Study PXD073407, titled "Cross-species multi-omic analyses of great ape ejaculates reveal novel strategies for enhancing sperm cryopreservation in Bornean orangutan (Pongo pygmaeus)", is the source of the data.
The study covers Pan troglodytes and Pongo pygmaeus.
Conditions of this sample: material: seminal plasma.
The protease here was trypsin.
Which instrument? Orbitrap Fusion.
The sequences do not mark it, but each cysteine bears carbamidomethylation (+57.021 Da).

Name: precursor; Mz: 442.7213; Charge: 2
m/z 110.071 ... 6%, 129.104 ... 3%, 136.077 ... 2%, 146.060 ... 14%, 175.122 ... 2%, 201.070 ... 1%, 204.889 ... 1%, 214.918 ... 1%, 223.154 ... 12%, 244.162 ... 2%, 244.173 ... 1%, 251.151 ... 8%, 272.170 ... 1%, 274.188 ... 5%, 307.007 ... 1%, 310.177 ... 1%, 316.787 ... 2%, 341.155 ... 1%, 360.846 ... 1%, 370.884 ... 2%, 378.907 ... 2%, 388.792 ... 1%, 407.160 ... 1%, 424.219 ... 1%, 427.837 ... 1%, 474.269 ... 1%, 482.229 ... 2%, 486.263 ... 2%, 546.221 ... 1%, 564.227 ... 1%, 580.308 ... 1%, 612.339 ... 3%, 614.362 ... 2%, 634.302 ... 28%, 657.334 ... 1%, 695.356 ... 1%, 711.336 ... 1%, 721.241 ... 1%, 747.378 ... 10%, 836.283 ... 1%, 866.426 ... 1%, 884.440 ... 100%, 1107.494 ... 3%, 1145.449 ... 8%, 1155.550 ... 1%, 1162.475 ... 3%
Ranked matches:
#1 HICEGLR (good)
Precursor mass error: -6.1 ppm
Cleavages seen: 4 of 6
Precursor neutral mass: 883.428 Da
Identified fragments:
175.122,y1
474.269,y4
634.302,y5
747.378,y6
251.151,b2
223.154,a2
884.440,prec
110.071,imm(H)